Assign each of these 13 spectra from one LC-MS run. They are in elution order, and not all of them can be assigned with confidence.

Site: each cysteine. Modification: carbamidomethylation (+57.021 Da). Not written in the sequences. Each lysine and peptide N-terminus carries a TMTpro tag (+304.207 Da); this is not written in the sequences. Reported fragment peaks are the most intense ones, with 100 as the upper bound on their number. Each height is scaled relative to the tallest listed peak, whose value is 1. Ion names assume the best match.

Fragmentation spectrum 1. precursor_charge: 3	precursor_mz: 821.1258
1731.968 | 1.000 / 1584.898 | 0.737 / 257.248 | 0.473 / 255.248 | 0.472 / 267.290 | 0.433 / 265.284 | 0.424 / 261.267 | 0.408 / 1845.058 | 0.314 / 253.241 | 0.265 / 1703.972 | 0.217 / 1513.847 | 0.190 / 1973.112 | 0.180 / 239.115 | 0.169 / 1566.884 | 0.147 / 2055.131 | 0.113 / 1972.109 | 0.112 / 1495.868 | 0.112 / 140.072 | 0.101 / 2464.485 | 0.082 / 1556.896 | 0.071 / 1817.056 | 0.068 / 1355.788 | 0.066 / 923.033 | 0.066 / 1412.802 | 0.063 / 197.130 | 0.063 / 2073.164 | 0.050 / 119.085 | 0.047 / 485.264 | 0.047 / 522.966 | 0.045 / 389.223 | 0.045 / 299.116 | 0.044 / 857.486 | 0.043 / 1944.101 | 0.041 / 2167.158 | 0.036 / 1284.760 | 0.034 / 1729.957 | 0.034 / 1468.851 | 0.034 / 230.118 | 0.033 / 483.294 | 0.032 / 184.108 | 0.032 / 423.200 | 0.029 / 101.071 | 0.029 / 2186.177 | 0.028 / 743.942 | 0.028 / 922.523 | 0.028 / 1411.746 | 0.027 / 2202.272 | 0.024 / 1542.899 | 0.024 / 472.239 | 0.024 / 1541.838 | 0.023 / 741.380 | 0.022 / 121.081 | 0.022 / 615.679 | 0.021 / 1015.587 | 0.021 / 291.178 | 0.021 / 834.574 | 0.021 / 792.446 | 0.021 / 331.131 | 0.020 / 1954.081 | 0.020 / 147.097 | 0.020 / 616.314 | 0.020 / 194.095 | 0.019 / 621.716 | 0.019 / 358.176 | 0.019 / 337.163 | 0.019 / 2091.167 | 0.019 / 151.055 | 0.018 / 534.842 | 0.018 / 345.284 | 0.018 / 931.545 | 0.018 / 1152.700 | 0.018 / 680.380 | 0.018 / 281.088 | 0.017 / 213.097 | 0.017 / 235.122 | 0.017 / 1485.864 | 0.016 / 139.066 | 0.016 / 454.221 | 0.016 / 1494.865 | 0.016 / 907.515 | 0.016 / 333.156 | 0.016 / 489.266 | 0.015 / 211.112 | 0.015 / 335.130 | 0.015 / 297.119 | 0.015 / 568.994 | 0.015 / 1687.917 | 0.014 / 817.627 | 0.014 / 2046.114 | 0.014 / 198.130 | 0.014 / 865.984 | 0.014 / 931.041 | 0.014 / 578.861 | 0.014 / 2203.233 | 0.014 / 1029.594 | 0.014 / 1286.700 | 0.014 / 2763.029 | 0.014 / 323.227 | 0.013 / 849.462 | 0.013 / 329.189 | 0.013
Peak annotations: y4 (489.266) | b2 +PK (834.574) | b4++ +PH (534.842) | b6 +SE (1284.760) | b7 +A (1355.788) | b8 +G (1412.802) | b9 +T (1513.847) | b10 +A (1584.898) | b11 +F (1731.968) | b12 +I (1845.058) | b12++ (923.033) | b13 +Q (1973.112) | y4-NH3 (472.239) | b9-H2O (1495.868) | b10-H2O (1566.884) | b11-H2O++ (857.486) | a9 (1485.864) | a10 (1556.896) | a11 (1703.972) | a12 (1817.056) | immonium Q (101.071)
Peptide candidates:
1. PKPHSEAGTAFIQTQQL	confident
Modified residues: only the fixed ones
Molecular formula: C98[13C]14H179N25[15N]4O32
Calculated mass: 2460.3622 Da
Explained intensity: 43%
Cleavages seen: 10 of 16
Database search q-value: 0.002
Residues whose order the peaks leave open: P1-K2, P3-H4, S5-E6, T14-L17

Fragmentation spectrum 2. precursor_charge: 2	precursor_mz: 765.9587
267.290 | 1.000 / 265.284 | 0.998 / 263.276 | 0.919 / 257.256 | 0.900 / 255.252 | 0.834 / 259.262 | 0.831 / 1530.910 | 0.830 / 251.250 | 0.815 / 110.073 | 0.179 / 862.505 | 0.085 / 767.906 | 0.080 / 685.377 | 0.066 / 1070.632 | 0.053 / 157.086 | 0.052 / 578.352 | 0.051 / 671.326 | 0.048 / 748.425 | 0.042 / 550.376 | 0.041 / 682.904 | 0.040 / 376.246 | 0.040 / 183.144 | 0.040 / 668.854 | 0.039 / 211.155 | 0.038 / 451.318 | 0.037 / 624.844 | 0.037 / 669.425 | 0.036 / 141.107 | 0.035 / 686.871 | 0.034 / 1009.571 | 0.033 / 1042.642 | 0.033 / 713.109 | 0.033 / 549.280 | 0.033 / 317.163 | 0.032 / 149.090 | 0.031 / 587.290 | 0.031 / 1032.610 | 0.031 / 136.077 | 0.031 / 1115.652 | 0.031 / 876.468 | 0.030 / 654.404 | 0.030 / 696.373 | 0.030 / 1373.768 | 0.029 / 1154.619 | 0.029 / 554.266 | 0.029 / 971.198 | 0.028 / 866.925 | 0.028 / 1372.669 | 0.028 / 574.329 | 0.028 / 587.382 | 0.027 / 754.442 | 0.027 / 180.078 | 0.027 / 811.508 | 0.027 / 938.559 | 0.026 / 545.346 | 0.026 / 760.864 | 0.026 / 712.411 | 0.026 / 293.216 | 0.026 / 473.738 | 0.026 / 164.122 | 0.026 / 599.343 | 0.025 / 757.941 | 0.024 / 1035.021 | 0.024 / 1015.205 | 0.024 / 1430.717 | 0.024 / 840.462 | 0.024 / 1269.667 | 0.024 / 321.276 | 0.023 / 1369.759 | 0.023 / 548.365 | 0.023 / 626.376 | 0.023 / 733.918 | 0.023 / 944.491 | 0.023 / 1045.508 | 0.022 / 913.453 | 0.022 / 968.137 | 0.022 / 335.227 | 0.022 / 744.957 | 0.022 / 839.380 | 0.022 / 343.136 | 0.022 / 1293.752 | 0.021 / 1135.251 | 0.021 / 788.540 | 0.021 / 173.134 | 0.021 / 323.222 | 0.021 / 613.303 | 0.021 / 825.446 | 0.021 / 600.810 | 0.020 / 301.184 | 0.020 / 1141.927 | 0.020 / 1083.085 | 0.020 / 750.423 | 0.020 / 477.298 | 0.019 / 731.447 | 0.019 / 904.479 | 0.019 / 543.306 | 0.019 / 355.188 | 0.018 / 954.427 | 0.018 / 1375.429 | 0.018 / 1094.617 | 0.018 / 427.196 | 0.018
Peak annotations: none made
Peptide candidates: no peptide assigned

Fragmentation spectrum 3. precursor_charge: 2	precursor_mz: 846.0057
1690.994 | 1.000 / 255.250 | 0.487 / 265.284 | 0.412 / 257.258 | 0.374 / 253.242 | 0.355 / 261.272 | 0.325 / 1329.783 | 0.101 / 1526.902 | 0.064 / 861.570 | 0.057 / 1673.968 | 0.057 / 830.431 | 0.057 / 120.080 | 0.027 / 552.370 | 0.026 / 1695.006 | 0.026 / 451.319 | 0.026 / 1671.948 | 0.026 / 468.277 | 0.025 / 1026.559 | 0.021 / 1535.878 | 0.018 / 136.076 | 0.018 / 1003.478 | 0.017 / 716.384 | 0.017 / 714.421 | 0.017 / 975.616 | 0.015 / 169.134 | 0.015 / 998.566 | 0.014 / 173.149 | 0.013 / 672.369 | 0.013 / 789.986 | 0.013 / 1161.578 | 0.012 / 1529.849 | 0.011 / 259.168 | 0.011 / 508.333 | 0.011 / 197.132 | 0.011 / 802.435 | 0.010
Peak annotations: y1 +K (451.319) | y2 +T (552.370) | y5 +PVL (861.570) | y6 +N (975.616) | b1 +Y (468.277) | b3 +FT (716.384) | b4 +N (830.431) | b6 +PV (1026.559) | a4 (802.435) | a6 (998.566) | precursor (1690.994) | immonium F (120.080) | immonium Y (136.076)
Peptide candidates:
1. YFTNPVLTK	probable
Modified residues: only the fixed ones
Molecular formula: C68[13C]14H129N13[15N]4O20
Calculated mass: 1689.9951 Da
Explained intensity: 35%
Cleavages seen: 6 of 8
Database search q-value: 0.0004
Residues whose order the peaks leave open: F2-T3, P5-V6

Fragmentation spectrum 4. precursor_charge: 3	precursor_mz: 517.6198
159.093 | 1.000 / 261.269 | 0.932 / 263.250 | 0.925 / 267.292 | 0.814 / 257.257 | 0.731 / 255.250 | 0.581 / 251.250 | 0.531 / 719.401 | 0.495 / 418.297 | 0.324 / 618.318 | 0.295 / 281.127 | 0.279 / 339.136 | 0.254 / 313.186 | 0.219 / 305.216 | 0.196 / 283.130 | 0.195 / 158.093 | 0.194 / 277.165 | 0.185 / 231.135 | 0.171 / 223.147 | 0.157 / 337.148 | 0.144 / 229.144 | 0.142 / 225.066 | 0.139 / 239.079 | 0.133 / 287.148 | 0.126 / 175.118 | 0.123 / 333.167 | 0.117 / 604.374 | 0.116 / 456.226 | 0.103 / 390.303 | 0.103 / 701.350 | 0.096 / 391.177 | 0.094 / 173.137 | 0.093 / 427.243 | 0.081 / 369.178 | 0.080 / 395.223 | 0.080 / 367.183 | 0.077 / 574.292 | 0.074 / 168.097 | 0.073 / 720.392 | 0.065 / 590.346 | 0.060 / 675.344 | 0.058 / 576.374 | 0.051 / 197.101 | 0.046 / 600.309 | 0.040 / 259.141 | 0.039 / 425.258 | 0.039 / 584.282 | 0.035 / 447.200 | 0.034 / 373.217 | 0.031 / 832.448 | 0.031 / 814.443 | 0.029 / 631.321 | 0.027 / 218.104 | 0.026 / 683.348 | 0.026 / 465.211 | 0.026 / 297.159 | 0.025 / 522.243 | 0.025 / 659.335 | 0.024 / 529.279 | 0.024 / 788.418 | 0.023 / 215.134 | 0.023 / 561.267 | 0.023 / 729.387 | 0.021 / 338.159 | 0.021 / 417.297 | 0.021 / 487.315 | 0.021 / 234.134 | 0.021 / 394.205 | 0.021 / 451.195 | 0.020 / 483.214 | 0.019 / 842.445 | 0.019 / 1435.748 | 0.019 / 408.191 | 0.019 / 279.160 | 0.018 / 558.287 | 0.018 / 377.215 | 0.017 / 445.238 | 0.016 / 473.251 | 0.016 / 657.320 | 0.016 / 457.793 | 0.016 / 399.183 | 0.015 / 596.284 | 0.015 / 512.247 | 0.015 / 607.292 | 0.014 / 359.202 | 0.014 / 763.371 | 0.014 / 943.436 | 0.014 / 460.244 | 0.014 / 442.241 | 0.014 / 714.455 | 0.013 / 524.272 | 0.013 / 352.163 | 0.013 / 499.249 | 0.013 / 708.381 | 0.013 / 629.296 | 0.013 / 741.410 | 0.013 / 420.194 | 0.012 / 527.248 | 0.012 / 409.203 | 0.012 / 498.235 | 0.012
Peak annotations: y1 +R (175.118) | y3 +TT (377.215) | y4 +T[-18.0106] (460.244) | y5++ +G (259.141) | y6 +T (618.318) | y8 +LT (832.448) | b1 +L (418.297) | b2 +W (604.374) | b3 +D (719.401) | y1-NH3 (158.093) | y3-H2O (359.202) | y4-H2O (442.241) | y6-H2O (600.309) | y7-H2O (701.350) | y8-H2O (814.443) | a1 (390.303) | a2 (576.374) | immonium W (159.093)
Peptide candidates:
1. LWDLTTGT[-18.0106]TTR	possible
2. LWDLTT[-18.0106]GTTTR	unlikely
3. LWDLTTGTT[-18.0106]TR	unlikely
4. LWDLTTGTTT[-18.0106]R	unlikely

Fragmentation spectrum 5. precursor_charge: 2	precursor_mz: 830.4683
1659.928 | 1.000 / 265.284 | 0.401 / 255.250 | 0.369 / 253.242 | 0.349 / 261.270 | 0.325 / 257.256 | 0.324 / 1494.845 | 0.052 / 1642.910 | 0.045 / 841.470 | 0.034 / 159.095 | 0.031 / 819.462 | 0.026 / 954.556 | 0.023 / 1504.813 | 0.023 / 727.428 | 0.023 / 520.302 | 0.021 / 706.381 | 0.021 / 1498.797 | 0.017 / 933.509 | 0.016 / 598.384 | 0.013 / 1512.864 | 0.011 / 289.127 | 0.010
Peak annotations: y2 +KF (598.384) | y3 +E (727.428) | y4 +N (841.470) | y5 +L (954.556) | b2 +SQ (520.302) | b3 +W (706.381) | b4 +L (819.462) | b5 +N (933.509) | b7 +EK (1494.845) | precursor (1659.928)
Peptide candidates:
1. SQWLNEKF	probable
Modified residues: only the fixed ones
Molecular formula: C65[13C]14H120N14[15N]4O20
Calculated mass: 1658.9277 Da
Explained intensity: 39%
Cleavages seen: 6 of 7
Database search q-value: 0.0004
Residues whose order the peaks leave open: S1-Q2

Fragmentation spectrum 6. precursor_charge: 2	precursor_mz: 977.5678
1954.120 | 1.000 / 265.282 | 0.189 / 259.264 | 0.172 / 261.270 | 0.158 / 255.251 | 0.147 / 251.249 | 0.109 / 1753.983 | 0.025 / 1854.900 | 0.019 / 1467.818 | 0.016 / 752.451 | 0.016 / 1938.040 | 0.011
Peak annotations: y4 (752.451) | precursor (1954.120)
Peptide candidates:
1. GLMGAGIAQVSVDK	possible

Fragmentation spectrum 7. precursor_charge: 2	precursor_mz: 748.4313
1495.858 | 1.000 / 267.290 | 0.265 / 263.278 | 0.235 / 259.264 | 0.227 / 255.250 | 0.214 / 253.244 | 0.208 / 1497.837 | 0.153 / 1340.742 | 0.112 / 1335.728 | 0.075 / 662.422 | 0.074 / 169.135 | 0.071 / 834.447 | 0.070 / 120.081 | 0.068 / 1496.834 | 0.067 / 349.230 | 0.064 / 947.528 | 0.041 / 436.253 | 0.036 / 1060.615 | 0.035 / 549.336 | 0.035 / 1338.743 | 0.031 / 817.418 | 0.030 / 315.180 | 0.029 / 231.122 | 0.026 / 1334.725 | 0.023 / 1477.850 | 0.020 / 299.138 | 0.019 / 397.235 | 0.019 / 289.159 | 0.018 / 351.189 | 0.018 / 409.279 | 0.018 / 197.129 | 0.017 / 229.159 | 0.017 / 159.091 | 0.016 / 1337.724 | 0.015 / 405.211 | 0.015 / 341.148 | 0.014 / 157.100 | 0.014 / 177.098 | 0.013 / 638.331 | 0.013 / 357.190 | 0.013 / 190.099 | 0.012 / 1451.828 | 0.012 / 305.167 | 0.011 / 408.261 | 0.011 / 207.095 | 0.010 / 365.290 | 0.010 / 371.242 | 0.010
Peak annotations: y6 (638.331) | y8 +PV (834.447) | y9 +L (947.528) | y10 +I (1060.615) | b1 +M (436.253) | b2 +I (549.336) | b3 +L (662.422) | y8-NH3 (817.418) | a1 (408.261) | precursor (1495.858) | immonium F (120.081)
Peptide candidates:
1. MILPVGASTFR	likely

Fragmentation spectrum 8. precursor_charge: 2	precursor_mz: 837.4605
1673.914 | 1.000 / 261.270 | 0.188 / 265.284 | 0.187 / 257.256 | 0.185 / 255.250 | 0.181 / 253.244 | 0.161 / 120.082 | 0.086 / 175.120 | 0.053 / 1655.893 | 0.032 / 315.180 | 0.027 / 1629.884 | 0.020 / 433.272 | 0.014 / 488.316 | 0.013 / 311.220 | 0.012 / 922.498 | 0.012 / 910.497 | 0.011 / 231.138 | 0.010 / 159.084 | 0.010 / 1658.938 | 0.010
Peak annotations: y1 +R (175.120) | y4 +SIL (488.316) | y8 (922.498) | b1 +Q (433.272) | b6 (910.497) | precursor (1673.914) | immonium F (120.082)
Peptide candidates:
1. QATFGTFESILR	probable
Modified residues: only the fixed ones
Molecular formula: C70[13C]7H121N17[15N]2O22
Calculated mass: 1672.9109 Da
Explained intensity: 54%
Cleavages seen: 5 of 11
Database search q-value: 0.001
Residues whose order the peaks leave open: A2-F4, G5-T6, F7-E8, S9-L11

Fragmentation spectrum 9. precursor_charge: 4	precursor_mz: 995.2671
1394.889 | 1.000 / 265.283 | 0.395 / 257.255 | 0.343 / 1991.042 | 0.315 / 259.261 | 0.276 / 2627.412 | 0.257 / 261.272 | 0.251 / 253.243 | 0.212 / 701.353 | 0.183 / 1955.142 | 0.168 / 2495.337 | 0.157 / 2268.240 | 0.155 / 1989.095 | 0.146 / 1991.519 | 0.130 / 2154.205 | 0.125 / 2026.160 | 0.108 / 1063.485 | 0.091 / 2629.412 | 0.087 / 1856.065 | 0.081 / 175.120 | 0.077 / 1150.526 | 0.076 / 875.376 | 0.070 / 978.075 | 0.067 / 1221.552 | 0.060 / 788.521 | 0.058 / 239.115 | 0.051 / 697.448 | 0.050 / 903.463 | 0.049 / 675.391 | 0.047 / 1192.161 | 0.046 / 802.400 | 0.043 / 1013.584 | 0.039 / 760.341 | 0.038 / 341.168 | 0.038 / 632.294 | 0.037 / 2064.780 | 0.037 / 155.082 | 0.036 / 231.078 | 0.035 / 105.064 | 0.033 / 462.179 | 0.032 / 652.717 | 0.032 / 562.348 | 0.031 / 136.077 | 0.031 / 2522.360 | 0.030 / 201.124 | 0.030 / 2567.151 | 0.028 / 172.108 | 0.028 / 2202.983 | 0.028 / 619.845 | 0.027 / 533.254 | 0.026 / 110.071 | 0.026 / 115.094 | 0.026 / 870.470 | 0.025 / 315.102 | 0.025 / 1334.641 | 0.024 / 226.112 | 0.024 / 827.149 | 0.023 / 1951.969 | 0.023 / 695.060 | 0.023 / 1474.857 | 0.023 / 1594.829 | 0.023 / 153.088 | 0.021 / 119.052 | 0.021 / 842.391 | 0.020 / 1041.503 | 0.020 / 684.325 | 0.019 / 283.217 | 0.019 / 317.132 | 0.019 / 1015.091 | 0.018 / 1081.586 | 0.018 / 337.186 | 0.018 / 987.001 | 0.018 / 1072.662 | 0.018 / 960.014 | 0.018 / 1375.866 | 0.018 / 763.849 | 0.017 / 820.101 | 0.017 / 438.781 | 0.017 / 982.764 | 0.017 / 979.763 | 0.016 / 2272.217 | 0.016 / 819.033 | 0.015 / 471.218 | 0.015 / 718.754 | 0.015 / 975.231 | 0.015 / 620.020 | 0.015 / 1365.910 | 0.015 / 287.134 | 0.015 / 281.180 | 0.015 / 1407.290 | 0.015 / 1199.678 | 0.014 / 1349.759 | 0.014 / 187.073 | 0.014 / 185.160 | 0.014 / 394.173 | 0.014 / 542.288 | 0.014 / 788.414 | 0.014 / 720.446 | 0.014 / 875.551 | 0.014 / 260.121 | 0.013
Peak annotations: y1 +R (175.120) | y6 (701.353) | y7 +T (802.400) | y8 +T (903.463) | y9 +C (1063.485) | y10 +S (1150.526) | y11 +A (1221.552) | y12 +L (1334.641) | b3 +SAV (562.348) | b5 +LI (788.521) | b6 +S (875.551) | b8 +SK (1394.889) | b12 (1856.065) | b13 +V (1955.142) | b13++ (978.075) | b14 +A (2026.160) | b14++ (1013.584) | b16 +GA (2154.205) | y6-NH3 (684.325) | internal PGCF (462.179)
Peptide candidates:
1. SAVLISSKPGCFVAGADINM[+15.9949]LASCTTPQEATR with an M+1 precursor	probable
2. SAVLISSKPGCFVAGADIN[+0.9840]M[+15.9949]LASCTTPQEATR	unlikely
Modified residues: oxidation on M20
Molecular formula: C157[13C]14H284N42[15N]4O55S3
Calculated mass: 3976.0353 Da
Explained intensity: 35%
Cleavages seen: 16 of 31
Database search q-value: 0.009
Residues whose order the peaks leave open: S1-V3, S7-K8, P9-F12, G15-A16, D17-M20, P27-T31

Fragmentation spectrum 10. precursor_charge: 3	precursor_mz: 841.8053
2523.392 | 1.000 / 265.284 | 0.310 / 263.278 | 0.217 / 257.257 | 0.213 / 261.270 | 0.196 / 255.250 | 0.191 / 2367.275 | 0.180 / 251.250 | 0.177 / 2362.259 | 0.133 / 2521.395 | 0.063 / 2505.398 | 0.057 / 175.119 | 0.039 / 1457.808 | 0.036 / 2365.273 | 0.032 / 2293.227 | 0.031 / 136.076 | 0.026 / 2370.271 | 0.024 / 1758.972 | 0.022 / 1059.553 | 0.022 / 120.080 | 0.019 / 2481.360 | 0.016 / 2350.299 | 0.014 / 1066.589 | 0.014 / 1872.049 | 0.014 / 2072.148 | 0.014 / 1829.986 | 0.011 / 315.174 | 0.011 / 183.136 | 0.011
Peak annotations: y1 +R (175.119) | y9 (1066.589) | y13 (1829.986) | b7 (1457.808) | b10 +VTT (1758.972) | b11 +L (1872.049) | b13 +LS (2072.148) | precursor (2523.392) | immonium F (120.080) | immonium Y (136.076)
Peptide candidates:
1. FELSKEDVTTLLSYNR	probable
Modified residues: only the fixed ones
Molecular formula: C101[13C]14H185N23[15N]4O35
Calculated mass: 2522.3877 Da
Explained intensity: 39%
Cleavages seen: 6 of 15
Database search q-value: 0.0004
Residues whose order the peaks leave open: F1-L3, S4-D7, V8-T10, L12-S13, Y14-N15

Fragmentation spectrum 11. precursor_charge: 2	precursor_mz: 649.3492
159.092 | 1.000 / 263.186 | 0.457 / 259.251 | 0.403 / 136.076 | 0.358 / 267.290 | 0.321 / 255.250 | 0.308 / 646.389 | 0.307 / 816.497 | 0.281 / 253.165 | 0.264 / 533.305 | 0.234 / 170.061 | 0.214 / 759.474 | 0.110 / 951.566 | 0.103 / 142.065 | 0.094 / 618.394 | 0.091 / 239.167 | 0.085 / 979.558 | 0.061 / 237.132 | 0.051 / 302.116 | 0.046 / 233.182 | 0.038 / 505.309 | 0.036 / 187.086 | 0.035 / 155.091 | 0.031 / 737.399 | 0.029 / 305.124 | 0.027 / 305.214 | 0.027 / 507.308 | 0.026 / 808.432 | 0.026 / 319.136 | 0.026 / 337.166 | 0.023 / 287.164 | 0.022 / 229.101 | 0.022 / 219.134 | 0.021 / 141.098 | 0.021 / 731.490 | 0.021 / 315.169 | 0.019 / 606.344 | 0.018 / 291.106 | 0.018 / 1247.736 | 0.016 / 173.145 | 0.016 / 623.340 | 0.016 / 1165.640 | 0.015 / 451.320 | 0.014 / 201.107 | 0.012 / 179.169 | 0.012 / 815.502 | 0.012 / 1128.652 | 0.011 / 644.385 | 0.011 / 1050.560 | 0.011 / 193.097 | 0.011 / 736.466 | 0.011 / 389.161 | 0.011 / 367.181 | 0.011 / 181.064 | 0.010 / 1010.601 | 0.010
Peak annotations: y2 +WN (319.136) | b2 +PM (533.305) | b3 +I (646.389) | b4 +L (759.474) | b5 +G (816.497) | b6 +Y (979.558) | b7 +W (1165.640) | y2-NH3 (302.116) | a2 (505.309) | a3 (618.394) | a6 (951.566) | immonium Y (136.076) | immonium W (159.092) | cleaved tag (305.214)
Peptide candidates:
1. PMILGYWN	confident
Modified residues: only the fixed ones
Molecular formula: C56[13C]7H93N11[15N]2O14S
Calculated mass: 1296.6861 Da
Explained intensity: 49%
Cleavages seen: 6 of 7
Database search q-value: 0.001
Residues whose order the peaks leave open: P1-M2

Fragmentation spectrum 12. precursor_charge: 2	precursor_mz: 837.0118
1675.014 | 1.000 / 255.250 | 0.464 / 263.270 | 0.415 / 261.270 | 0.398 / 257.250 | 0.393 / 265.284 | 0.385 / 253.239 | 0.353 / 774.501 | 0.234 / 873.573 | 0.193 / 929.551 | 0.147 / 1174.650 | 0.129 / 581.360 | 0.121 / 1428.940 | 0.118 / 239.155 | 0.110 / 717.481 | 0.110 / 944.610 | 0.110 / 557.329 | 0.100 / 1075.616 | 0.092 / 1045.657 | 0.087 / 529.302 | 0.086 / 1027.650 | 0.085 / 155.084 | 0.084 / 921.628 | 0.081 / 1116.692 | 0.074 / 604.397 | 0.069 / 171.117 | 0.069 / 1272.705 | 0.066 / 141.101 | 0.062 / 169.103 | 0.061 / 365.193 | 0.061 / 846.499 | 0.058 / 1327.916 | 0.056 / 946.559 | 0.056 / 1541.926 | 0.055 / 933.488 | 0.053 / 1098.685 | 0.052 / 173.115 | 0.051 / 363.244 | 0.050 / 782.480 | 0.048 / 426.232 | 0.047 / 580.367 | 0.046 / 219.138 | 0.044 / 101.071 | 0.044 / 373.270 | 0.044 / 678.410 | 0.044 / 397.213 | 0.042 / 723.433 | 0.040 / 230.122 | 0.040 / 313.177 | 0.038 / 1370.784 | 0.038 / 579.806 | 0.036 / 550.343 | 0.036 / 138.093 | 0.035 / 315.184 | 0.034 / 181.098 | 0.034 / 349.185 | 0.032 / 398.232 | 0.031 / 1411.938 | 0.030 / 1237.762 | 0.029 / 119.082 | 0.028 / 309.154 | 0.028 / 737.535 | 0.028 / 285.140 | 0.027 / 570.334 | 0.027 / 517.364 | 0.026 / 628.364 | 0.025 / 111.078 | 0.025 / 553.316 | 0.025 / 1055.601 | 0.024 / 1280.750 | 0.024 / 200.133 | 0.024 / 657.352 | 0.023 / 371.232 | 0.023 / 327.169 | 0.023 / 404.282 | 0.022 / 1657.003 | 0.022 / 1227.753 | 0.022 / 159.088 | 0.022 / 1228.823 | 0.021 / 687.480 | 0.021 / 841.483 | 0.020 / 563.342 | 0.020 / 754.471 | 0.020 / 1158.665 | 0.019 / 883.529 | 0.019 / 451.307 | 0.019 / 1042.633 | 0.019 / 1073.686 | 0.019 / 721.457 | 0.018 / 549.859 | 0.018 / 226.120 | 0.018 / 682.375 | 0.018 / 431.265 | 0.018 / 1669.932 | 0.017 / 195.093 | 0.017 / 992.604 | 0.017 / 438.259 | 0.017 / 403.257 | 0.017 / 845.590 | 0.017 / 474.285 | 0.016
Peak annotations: y5 (557.329) | y6 +A (628.364) | b1 +V (404.282) | b3 +TV (604.397) | b4 +L (717.481) | b5 +G (774.501) | b6 +V (873.573) | b7 +A (944.610) | b8 +T (1045.657) | b9 +A (1116.692) | b13 (1541.926) | b8-H2O (1027.650) | b9-H2O (1098.685) | immonium Q (101.071)
Peptide candidates:
1. VTVLGVATAPTQVL	confident
Modified residues: only the fixed ones
Molecular formula: C70[13C]7H134N16[15N]2O22
Calculated mass: 1672.0096 Da
Explained intensity: 16%
Cleavages seen: 9 of 13
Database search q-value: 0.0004
Residues whose order the peaks leave open: T2-V3, P10-V13

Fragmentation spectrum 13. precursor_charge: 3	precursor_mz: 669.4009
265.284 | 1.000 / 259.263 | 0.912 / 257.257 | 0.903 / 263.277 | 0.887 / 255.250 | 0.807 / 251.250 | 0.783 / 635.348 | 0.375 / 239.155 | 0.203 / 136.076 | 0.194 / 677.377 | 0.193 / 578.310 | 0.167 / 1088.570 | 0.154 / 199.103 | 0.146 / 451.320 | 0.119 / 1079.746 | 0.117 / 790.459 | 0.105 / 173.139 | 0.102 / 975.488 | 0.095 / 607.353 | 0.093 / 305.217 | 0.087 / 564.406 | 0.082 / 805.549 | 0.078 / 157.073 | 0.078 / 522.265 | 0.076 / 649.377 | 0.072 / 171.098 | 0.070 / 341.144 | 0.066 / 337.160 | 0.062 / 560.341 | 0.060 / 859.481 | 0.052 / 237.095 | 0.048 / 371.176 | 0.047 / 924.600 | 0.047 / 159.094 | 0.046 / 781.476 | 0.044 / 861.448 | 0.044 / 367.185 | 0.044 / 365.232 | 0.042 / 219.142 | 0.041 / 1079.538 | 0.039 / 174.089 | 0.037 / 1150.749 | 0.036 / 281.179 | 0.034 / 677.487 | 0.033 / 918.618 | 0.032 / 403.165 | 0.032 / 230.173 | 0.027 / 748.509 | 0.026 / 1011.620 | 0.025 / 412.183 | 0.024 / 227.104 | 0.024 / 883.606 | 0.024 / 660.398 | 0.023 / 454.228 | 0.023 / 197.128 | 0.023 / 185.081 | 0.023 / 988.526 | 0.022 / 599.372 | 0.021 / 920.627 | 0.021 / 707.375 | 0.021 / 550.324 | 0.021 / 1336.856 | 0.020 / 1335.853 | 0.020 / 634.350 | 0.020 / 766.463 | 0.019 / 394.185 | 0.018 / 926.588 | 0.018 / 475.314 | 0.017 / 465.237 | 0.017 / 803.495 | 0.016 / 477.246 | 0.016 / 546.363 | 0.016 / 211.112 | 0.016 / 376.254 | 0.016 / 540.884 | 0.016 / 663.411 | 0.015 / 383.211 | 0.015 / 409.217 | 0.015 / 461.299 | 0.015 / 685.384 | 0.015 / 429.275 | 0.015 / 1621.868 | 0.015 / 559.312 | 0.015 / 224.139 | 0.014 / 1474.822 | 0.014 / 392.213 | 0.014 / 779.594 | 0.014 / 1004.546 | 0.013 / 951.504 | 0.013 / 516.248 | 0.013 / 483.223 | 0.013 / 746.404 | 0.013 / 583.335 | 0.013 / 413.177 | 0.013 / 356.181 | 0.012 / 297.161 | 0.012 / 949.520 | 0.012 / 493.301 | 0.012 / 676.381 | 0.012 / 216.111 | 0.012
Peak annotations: y1 +K (451.320) | y2 +L (564.406) | y3 +L (677.487) | y5 +GA (805.549) | y6 +I (918.618) | b1 +C (465.237) | b2 +G (522.265) | b3 +I (635.348) | b5 +PE (861.448) | b6 +N (975.488) | b7 +L (1088.570) | a3 (607.353)
Peptide candidates:
1. CGIPENLIGALLK	probable
Modified residues: only the fixed ones
Molecular formula: C78[13C]14H158N18[15N]4O24S
Calculated mass: 2005.1891 Da
Explained intensity: 12%
Cleavages seen: 10 of 12
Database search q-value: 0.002
Residues whose order the peaks leave open: P4-E5, G9-A10

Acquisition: Species of origin: Cricetulus griseus. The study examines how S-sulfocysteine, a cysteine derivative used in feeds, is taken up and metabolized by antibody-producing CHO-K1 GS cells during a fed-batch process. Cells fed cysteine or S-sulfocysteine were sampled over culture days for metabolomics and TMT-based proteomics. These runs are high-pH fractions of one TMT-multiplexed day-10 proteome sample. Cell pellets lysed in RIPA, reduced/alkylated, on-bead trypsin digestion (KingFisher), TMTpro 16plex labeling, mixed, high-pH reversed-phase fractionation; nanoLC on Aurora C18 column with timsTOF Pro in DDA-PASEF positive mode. Sample conditions: run type: fraction series; strain: CHO-K1 GS; material: cells; extract: tryptic peptides, high pH reversed-phase fraction; fraction: fraction 4. Digestion enzyme: trypsin. The instrument in this experiment was timsTOF Pro.